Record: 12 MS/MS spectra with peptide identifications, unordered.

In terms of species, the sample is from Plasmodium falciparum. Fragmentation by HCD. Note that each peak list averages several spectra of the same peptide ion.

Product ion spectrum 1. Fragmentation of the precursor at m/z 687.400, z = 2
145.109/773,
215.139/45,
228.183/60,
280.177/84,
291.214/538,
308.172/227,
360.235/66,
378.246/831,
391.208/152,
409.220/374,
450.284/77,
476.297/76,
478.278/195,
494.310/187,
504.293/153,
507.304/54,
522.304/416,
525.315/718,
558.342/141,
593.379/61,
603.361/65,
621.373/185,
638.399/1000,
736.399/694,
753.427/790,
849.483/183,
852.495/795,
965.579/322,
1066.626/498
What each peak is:
291.214	y1
378.246	y2
525.315	y3
638.399	y4
753.427	y5
852.495	y6
965.579	y7
1066.626	y8
308.172	b1
409.220	b2
522.304	b3
621.373	b4
736.399	b5
849.483	b6
360.235	y2-H2O
507.304	y3-H2O
391.208	b2-H2O
504.293	b3-H2O
603.361	b4-H2O
280.177	a1
494.310	a3
593.379	a4
215.139	int(TI)
145.109	cleaved tag
Proposed sequence: (+144.10)-YTIVDLFSK(+144.10) (almost certain)

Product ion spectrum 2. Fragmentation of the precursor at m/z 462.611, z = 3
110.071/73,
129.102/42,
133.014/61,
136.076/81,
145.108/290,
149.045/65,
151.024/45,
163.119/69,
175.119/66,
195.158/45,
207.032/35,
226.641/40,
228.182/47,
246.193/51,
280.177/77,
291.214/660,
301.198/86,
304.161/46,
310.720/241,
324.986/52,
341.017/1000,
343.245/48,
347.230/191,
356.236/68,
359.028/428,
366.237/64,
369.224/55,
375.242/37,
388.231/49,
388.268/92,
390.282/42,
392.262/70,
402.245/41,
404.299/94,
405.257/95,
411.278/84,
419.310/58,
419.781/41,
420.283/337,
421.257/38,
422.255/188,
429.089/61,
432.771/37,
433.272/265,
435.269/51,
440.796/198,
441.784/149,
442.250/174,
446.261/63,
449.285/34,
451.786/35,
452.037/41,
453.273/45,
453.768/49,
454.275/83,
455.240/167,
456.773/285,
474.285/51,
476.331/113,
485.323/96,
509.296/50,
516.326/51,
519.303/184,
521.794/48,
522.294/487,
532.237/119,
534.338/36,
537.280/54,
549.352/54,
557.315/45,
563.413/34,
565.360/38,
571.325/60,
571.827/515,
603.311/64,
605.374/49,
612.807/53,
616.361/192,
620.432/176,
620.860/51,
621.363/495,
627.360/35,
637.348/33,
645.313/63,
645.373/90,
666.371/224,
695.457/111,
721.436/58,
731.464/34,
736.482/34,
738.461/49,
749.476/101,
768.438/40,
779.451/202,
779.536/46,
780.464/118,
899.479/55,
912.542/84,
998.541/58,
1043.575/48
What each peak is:
291.214	y1
563.413	y2
620.432	y3
310.720	y3(2+)
749.476	y4
375.242	y4(2+)
912.542	y5
456.773	y5(2+)
1043.575	y6
522.294	y6(2+)
571.827	y7(2+)
343.245	b2
474.285	b3
637.348	b4
731.464	y4-H2O
366.237	y4-H2O(2+)
136.076	immonium Y
145.108	cleaved tag
Proposed sequence: (+144.10)-VVMYEGK(+144.10)K(+144.10) (almost certain)

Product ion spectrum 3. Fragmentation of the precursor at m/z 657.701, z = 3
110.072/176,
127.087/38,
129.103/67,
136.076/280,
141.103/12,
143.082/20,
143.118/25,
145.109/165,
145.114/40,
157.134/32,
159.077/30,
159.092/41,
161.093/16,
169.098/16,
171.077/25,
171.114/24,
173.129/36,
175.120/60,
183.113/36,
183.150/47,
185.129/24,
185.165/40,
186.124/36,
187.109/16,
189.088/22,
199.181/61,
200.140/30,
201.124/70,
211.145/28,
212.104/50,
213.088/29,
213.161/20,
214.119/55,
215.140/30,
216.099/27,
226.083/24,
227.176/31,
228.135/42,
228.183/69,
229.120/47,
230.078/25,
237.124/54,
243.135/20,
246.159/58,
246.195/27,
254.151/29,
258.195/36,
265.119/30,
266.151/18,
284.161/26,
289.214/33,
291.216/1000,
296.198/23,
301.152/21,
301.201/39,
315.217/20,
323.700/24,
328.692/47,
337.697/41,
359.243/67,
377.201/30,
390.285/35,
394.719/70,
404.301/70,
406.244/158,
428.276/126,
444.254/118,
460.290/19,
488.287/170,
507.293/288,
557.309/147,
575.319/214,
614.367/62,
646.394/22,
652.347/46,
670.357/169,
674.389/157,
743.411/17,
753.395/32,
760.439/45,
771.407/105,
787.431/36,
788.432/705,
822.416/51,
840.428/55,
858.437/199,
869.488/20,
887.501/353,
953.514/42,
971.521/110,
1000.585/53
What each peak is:
291.216	y1
406.244	y2
507.293	y3
254.151	y3(2+)
670.357	y4
771.407	y5
858.437	y6
971.521	y7
246.159	b1
359.243	b2
488.287	b3
575.319	b4
674.389	b5
788.432	b6
887.501	b7
1000.585	b8
652.347	y4-H2O
753.395	y5-H2O
377.201	y5-H2O(2+)
840.428	y6-H2O
953.514	y7-H2O
557.309	b4-H2O
869.488	b7-H2O
460.290	a3
646.394	a5
760.439	a6
161.093	int(ST-CO)
169.098	int(SV-H2O)
171.077	int(ST-H2O)
173.129	int(IS-CO)
183.113	int(IS-H2O)
185.165	int(VI-CO)
186.124	int(VN-CO)
187.109	int(SV)
189.088	int(ST)
199.181	int(II-CO)
201.124	int(IS)
213.161	int(VI)
214.119	int(VN)
215.140	int(IE-CO)
227.176	int(II)
237.124	int(TY-CO)
243.135	int(IE)
265.119	int(TY)
301.152	int(SVN)
136.076	immonium Y
145.109	cleaved tag
Proposed sequence: (+144.10)-TIESVNVIISTYTDK(+144.10) (almost certain)

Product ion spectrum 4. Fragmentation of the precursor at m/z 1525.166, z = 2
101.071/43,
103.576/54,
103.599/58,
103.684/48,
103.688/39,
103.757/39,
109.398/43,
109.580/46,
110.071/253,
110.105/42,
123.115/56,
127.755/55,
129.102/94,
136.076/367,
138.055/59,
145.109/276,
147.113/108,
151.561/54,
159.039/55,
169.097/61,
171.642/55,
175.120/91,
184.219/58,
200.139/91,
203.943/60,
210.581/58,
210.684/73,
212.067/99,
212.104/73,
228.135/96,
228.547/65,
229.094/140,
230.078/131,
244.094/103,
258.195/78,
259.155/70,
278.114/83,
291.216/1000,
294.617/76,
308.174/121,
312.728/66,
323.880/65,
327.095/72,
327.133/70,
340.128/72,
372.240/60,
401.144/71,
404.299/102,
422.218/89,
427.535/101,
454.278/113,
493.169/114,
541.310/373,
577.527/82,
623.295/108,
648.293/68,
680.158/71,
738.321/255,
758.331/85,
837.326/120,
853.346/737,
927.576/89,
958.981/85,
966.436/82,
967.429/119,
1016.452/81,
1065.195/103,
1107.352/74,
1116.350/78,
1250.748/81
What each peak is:
291.216	y1
454.278	y2
541.310	y3
308.174	b1
422.218	b2
623.295	b4
738.321	b5
853.346	b6
966.436	b7
136.076	immonium Y
145.109	cleaved tag
Proposed sequence: (+144.10)-YNSNDDLPNLSTYDYDMNNDSYK(+144.10) (highly likely)

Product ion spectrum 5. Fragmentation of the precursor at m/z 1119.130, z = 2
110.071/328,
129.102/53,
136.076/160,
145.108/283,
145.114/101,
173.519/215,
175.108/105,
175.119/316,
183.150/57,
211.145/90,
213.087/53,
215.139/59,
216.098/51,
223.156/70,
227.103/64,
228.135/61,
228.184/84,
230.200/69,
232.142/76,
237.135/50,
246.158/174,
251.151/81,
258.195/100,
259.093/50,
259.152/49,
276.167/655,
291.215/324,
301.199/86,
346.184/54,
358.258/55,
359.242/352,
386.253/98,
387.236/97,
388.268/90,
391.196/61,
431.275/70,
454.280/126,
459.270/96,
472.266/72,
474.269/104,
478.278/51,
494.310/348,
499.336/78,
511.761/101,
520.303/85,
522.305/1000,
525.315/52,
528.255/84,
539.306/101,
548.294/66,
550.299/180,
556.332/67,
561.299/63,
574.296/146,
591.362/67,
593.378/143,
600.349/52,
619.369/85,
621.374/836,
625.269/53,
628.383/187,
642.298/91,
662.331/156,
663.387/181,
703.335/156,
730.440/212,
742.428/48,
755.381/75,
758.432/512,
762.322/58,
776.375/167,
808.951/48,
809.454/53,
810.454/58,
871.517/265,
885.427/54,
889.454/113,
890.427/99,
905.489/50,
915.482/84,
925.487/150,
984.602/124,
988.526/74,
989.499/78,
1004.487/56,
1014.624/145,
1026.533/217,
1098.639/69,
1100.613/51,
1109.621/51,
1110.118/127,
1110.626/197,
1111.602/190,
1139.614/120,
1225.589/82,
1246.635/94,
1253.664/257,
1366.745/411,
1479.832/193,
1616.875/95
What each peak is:
175.119	y1
276.167	y2
391.196	y3
528.255	y4
642.298	y5
755.381	y6
925.487	y8
1026.533	y9
1139.614	y10
1253.664	y11
1366.745	y12
1479.832	y13
808.951	y14(2+)
246.158	b1
359.242	b2
522.305	b3
621.374	b4
758.432	b5
871.517	b6
984.602	b7
1098.639	b8
625.269	y5-NH3
494.310	a3
593.378	a4
730.440	a5
1110.118	prec-H2O(2+)
1110.626	prec-NH3(2+)
215.139	int(LT)
223.156	int(HL-CO)
228.135	int(LN)
237.135	int(VH)
251.151	int(HL)
478.278	int(HLLN)
110.071	immonium H
136.076	immonium Y
145.108	cleaved tag
809.454	y14(2+) 13C
Proposed sequence: (+144.10)-TLYVHLLNLTGLLNHDTR (almost certain)

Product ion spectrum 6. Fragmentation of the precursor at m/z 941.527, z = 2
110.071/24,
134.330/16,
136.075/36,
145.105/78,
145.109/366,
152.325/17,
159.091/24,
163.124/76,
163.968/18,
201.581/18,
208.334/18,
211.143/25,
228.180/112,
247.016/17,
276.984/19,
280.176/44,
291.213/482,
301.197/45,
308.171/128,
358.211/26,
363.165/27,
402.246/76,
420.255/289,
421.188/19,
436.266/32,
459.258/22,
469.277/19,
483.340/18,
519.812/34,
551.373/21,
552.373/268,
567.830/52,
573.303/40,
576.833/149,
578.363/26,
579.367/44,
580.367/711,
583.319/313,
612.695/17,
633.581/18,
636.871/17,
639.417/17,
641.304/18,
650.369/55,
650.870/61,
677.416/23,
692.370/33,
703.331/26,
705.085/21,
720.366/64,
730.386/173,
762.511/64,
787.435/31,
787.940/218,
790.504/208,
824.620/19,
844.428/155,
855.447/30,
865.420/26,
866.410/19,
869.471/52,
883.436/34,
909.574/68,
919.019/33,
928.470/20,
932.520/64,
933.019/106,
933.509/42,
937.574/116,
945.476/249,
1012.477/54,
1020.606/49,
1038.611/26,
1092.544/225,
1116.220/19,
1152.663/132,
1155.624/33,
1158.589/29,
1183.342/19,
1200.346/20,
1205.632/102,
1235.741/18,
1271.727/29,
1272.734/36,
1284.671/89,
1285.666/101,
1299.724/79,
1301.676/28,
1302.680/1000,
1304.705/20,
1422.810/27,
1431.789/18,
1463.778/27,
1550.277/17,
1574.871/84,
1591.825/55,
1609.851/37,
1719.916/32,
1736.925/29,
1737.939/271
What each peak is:
291.213	y1
420.255	y2
583.319	y3
730.386	y4
844.428	y5
945.476	y6
1092.544	y7
1205.632	y8
1302.680	y9
1574.871	y10
787.940	y10(2+)
308.171	b1
580.367	b2
677.416	b3
790.504	b4
937.574	b5
1038.611	b6
519.812	b6(2+)
1152.663	b7
576.833	b7(2+)
1299.724	b8
650.369	b8(2+)
1591.825	b10
402.246	y2-H2O
1284.671	y9-H2O
1020.606	b6-H2O
567.830	b7-H2O(2+)
280.176	a1
552.373	a2
762.511	a4
909.574	a5
1271.727	a8
932.520	prec-H2O(2+)
933.019	prec-NH3(2+)
211.143	int(PL)
358.211	int(PLF)
363.165	int(FTN)
459.258	int(PLFT)
483.340	int(K(+144.10)PL)
573.303	int(PLFTN)
720.366	int(PLFTNF)
136.075	immonium Y
145.109	cleaved tag
650.870	b8(2+) 13C
933.509	prec-NH3(2+) 13C
1272.734	a8 13C
1285.666	y9-H2O 13C
Proposed sequence: (+144.10)-YK(+144.10)PLFTNFYEK(+144.10) (almost certain)

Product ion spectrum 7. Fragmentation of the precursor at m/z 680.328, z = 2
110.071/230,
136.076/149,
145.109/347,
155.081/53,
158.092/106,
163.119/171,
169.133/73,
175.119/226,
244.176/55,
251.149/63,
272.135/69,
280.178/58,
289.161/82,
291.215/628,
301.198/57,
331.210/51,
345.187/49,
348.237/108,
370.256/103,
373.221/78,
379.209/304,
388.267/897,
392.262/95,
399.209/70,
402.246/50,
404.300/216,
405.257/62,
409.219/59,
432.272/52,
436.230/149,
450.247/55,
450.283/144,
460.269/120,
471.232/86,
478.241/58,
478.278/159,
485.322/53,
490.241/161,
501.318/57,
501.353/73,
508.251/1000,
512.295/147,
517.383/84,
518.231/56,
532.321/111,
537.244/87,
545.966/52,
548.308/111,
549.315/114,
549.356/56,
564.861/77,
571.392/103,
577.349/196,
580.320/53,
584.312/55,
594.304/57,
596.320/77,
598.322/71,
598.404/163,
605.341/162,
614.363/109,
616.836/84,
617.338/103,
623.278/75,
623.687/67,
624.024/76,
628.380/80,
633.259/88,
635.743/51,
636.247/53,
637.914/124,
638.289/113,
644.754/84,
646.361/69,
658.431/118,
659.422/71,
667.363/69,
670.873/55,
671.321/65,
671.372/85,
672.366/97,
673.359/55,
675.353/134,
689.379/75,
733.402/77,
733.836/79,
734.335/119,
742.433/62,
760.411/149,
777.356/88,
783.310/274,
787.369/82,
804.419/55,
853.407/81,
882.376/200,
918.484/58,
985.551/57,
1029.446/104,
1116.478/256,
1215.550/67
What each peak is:
175.119	y1
379.209	y3
508.251	y4
623.278	y5
783.310	y6
882.376	y7
1029.446	y8
1116.478	y9
244.176	b1
331.210	b2
478.278	b3
577.349	b4
158.092	y1-NH3
490.241	y4-H2O
460.269	b3-H2O
450.283	a3
549.356	a4
671.321	prec-H2O(2+)
145.109	cleaved tag
Proposed sequence: (+144.10)-VSFVC(+57.02)DEGFR (almost certain)

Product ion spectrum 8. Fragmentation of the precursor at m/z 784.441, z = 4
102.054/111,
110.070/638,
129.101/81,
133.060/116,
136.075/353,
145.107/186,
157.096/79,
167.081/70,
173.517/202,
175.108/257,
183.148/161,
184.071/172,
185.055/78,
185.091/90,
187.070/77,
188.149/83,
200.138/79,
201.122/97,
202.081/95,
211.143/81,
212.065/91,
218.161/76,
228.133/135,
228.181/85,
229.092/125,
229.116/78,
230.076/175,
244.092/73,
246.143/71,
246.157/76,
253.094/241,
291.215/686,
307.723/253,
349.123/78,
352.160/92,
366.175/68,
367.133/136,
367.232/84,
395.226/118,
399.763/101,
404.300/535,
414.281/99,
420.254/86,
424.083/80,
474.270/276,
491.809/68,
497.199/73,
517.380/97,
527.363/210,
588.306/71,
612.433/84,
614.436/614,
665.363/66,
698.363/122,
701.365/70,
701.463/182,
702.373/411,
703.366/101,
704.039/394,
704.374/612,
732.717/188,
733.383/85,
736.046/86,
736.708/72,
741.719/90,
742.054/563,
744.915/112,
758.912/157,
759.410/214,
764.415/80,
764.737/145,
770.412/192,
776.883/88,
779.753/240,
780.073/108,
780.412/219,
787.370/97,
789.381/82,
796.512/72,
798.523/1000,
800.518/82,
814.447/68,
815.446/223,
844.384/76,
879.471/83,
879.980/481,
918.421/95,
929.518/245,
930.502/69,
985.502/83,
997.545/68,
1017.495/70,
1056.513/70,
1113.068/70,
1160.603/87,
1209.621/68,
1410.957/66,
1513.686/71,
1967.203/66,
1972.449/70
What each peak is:
291.215	y1
404.300	y2
517.380	y3
614.436	y4
307.723	y4(2+)
701.463	y5
798.523	y6
399.763	y6(2+)
246.157	b1
474.270	b3
588.306	b4
789.381	b6
918.421	b7
1017.495	b8
702.373	b10(2+)
758.912	b11(2+)
815.446	b12(2+)
879.980	b13(2+)
929.518	b14(2+)
704.039	b16(3+)
742.054	b17(3+)
779.753	b18(3+)
744.915	y12-NH3(2+)
1160.603	b18-NH3(2+)
218.161	a1
157.096	int(PS-CO)
167.081	int(PS-H2O)
183.148	int(IP-CO)
184.071	int(NS-H2O)
185.091	int(PS)
200.138	int(NI-CO)
201.122	int(ID-CO)
202.081	int(NS)
211.143	int(IP)
228.133	int(NI)
229.116	int(ID)
230.076	int(DN)
244.092	int(NE)
253.094	int(HD)
352.160	int(VHD)
366.175	int(EVH)
367.133	int(HDN)
395.226	int(IPSP)
102.054	immonium E
110.070	immonium H
145.107	cleaved tag
704.374	b16(3+) 13C
759.410	b11(2+) 13C
Proposed sequence: (+144.10)-TIDNSNEVNK(+144.10)IIEVHDNIPSPIIK(+144.10) (almost certain)

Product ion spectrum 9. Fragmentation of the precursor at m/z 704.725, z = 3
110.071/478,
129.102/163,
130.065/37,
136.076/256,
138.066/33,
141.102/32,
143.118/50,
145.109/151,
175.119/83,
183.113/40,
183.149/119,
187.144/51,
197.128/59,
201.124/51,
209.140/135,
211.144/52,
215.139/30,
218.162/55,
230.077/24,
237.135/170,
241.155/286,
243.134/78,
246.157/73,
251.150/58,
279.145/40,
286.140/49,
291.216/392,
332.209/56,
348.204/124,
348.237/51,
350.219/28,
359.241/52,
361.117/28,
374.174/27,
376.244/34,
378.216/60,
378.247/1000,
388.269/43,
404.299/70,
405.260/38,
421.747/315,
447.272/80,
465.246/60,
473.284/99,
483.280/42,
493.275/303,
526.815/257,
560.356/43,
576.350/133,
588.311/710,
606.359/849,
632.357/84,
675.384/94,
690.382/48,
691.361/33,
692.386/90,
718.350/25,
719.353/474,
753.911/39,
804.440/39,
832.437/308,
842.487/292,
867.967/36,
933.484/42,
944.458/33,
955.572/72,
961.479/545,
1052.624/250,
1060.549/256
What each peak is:
291.216	y1
378.247	y2
493.275	y3
606.359	y4
842.487	y6
421.747	y6(2+)
955.572	y7
1052.624	y8
526.815	y8(2+)
576.350	y9(2+)
246.157	b1
359.241	b2
473.284	b3
588.311	b4
719.353	b5
832.437	b6
961.479	b7
1060.549	b8
753.911	b12(2+)
867.967	b14(2+)
632.357	y10-NH3(2+)
944.458	b7-NH3
218.162	a1
691.361	a5
804.440	a6
933.484	a7
183.149	int(PI-CO)
197.128	int(VP)
209.140	int(HV-CO)
211.144	int(PI)
215.139	int(LE-CO)
230.077	int(ND)
237.135	int(HV)
243.134	int(LE)
251.150	int(IH)
348.204	int(PIH)
350.219	int(IHV)
361.117	int(NDM)
374.174	int(MLE)
447.272	int(VPIH)
465.246	int(HVLD)
560.356	int(PIHVL)
675.384	int(PIHVLD)
110.071	immonium H
145.109	cleaved tag
Proposed sequence: (+144.10)-TINDMLEVPIHVLDSK(+144.10) (almost certain)

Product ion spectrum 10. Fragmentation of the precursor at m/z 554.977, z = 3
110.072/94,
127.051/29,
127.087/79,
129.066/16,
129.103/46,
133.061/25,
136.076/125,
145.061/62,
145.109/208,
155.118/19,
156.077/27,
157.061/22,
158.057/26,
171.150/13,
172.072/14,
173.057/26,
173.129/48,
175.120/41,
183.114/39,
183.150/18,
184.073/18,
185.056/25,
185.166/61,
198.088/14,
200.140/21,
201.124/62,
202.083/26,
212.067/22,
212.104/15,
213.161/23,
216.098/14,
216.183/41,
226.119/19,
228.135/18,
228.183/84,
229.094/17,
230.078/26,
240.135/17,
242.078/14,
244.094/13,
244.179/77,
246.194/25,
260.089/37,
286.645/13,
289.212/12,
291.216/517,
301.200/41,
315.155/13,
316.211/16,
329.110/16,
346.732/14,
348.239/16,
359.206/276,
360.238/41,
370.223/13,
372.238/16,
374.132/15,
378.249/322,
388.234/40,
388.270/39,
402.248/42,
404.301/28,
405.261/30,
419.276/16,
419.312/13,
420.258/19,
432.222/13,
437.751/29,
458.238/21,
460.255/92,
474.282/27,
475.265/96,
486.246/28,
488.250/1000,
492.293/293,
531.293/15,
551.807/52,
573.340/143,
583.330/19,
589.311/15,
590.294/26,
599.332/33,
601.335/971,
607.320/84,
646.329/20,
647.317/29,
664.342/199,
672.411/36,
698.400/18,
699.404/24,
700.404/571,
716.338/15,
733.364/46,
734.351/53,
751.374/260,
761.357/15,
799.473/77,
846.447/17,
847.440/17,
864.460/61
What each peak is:
291.216	y1
378.249	y2
492.293	y3
607.320	y4
664.342	y5
751.374	y6
864.460	y7
244.179	b1
359.206	b2
488.250	b3
601.335	b4
700.404	b5
799.473	b6
360.238	y2-H2O
474.282	y3-H2O
475.265	y3-NH3
589.311	y4-H2O
590.294	y4-NH3
646.329	y5-H2O
647.317	y5-NH3
733.364	y6-H2O
734.351	y6-NH3
846.447	y7-H2O
847.440	y7-NH3
583.330	b4-H2O
216.183	a1
460.255	a3
573.340	a4
672.411	a5
127.051	int(SG-H2O)
145.061	int(SG)
173.057	int(GD)
173.129	int(LS-CO)
183.114	int(LS-H2O)
184.073	int(NS-H2O)
185.166	int(IV-CO)
201.124	int(LS)
202.083	int(NS)
213.161	int(IV)
230.078	int(DN)
242.078	int(SGD-H2O)
260.089	int(SGD)
374.132	int(SGDN)
145.109	cleaved tag
Proposed sequence: (+144.10)-VDEIVVLSGDNSK(+144.10) (almost certain)

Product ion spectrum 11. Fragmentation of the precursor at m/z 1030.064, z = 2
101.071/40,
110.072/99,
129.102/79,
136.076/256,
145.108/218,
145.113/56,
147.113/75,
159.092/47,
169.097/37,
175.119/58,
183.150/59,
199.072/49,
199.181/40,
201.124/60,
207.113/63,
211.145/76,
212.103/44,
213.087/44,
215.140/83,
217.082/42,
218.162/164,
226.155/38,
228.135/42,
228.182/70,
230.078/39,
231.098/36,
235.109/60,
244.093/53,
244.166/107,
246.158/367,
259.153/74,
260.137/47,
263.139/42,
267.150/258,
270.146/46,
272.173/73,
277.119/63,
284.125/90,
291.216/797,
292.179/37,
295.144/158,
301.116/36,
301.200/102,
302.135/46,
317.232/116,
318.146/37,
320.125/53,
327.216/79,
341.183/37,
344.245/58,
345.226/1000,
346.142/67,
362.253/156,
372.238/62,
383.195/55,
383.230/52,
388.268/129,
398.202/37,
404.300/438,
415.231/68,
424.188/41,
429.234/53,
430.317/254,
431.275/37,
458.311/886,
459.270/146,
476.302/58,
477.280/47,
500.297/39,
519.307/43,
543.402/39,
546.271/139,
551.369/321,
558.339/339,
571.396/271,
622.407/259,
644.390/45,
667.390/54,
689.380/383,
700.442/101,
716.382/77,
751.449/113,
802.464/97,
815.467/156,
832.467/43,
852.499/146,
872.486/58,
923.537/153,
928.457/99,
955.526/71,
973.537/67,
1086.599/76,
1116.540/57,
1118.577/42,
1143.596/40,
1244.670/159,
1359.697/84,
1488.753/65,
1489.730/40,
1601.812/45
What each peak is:
291.216	y1
404.300	y2
551.369	y3
622.407	y4
751.449	y5
852.499	y6
923.537	y7
1086.599	y8
1244.670	y10
1359.697	y11
1601.812	y13
246.158	b1
345.226	b2
458.311	b3
571.396	b4
700.442	b5
815.467	b6
872.486	b7
973.537	b8
327.216	b2-H2O
955.526	b8-H2O
218.162	a1
317.232	a2
430.317	a3
543.402	a4
207.113	int(YA-CO)
213.087	int(TE-H2O)
231.098	int(TE)
235.109	int(YA)
284.125	int(ATE-H2O)
302.135	int(ATE)
136.076	immonium Y
145.108	cleaved tag
Proposed sequence: (+144.10)-TVILEDGTYATEAFLK(+144.10) (almost certain)

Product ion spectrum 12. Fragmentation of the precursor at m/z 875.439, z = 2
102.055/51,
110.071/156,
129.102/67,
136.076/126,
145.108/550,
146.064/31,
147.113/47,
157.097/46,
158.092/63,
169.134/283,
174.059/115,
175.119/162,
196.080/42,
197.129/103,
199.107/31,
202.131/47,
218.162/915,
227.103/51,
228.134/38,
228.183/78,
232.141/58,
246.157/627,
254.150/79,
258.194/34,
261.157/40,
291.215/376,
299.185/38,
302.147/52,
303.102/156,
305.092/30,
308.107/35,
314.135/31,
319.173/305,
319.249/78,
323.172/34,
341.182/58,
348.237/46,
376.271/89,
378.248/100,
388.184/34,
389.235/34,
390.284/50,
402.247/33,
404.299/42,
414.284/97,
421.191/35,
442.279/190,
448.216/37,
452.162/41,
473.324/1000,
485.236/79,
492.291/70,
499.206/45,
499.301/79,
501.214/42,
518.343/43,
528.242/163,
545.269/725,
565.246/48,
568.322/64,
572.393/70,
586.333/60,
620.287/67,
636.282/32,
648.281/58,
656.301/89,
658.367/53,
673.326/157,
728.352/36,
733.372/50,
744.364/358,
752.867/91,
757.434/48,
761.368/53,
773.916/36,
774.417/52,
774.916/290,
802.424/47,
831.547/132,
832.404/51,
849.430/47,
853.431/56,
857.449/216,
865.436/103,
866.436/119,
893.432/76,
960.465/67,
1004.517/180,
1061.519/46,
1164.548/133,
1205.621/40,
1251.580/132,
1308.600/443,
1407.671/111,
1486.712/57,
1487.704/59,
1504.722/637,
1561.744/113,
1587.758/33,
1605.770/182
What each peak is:
175.119	y1
232.141	y2
319.173	y3
448.216	y4
545.269	y5
673.326	y6
744.364	y7
857.449	y8
1004.517	y9
1164.548	y10
1251.580	y11
1308.600	y12
1407.671	y13
1504.722	y14
752.867	y14(2+)
246.157	b1
442.279	b3
499.301	b4
586.333	b5
893.432	b7
1205.621	b10
158.092	y1-NH3
302.147	y3-NH3
528.242	y5-NH3
656.301	y6-NH3
1486.712	y14-H2O
1487.704	y14-NH3
568.322	b5-H2O
728.352	b6-H2O
218.162	a1
414.284	a3
865.436	a7
866.436	prec-H2O(2+)
129.102	int(VG-CO)
157.097	int(VG)
169.134	int(PV-CO)
197.129	int(PV)
199.107	int(PE-CO)
227.103	int(PE)
254.150	int(PVG)
261.157	int(FL)
305.092	int(GSC(+57.02))
308.107	int(C(+57.02)F)
314.135	int(PES)
341.182	int(PVGS)
421.191	int(C(+57.02)FL)
452.162	int(GSC(+57.02)F)
501.214	int(PVGSC(+57.02))
648.281	int(PVGSC(+57.02)F)
102.055	immonium E
145.108	cleaved tag
Proposed sequence: (+144.10)-TPVGSC(+57.02)FLAQPESGR (almost certain)